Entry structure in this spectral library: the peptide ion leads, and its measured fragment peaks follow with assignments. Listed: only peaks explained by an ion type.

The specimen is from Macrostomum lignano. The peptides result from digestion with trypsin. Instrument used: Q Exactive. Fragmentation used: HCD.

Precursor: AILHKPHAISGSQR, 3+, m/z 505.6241
110.0719 | 100 [imm(H)];
112.0874 | 3 [imm(R-NH3)];
157.1338 | 23 [a(2)+];
158.0928 | 4 [y(1)-NH3+];
175.1192 | 30 [y(1)+];
185.1287 | 10 [b(2)+];
428.2262 | 3 [y(8)++];
534.2632 | 11 [y(5)+];
540.8000 | 3 [y(10)++];
647.3475 | 7 [y(6)+];
718.3860 | 6 [y(7)+];
952.4971 | 16 [y(9)+]
Assignment confidence: 99%

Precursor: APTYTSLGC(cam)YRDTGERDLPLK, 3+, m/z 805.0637
129.1023 | 41 [y(1)-H2O+];
130.0861 | 18 [y(1)-NH3+];
133.0428 | 5 [imm(C(cam))];
136.0756 | 31 [imm(Y)];
141.1022 | 69 [a(2)+];
147.1124 | 25 [y(1)+];
169.0972 | 53 [b(2)+];
171.1127 | 28 [int(LG)];
181.0969 | 17 [int(PT-H2O)];
199.1080 | 32 [int(PT)];
237.1230 | 24 [int(TY-CO)];
252.1339 | 19 [b(3)-H2O+];
265.1174 | 11 [int(TY)];
270.1447 | 31 [b(3)+];
357.2484 | 6 [y(3)+];
470.3327 | 18 [y(4)+];
514.7894 | 13 [y(9)++];
781.3877 | 23 [y(20)+++];
840.4103 | 29 [y(14)++];
896.9537 | 18 [y(15)++];
940.4695 | 51 [y(16)++];
982.4806 | 11 [y(17)-NH3++];
990.9942 | 86 [y(17)++];
1064.0106 | 11 [y(18)-NH3++];
1072.5243 | 63 [y(18)++];
1114.0402 | 15 [y(19)-H2O++];
1123.0490 | 100 [y(19)++]
Assignment confidence: 99%

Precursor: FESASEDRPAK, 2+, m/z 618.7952
102.0554 | 9 [imm(E)];
112.0871 | 4 [imm(R-NH3)];
120.0809 | 100 [imm(F)];
129.1023 | 15 [y(1)-H2O+];
130.0864 | 6 [y(1)-NH3+];
131.0816 | 10 [int(SA-CO)];
147.1127 | 8 [y(1)+];
159.0762 | 6 [int(SA)];
199.0712 | 5 [int(ES-H2O)];
217.0817 | 3 [int(ES)];
249.1231 | 75 [a(2)+];
277.1180 | 36 [b(2)+];
315.2024 | 5 [y(3)+];
346.1393 | 9 [b(3)-H2O+];
364.1502 | 10 [b(3)+];
401.7075 | 5 [y(7)++];
417.1772 | 3 [b(4)-H2O+];
471.3038 | 17 [y(4)+];
480.7408 | 9 [y(9)++];
586.3299 | 11 [y(5)+];
715.3727 | 5 [y(6)+];
802.4041 | 26 [y(7)+];
873.4420 | 12 [y(8)+];
960.4736 | 46 [y(9)+];
1071.5026 | 3 [y(10)-H2O+];
1089.5126 | 5 [y(10)+]
Assignment confidence: 99%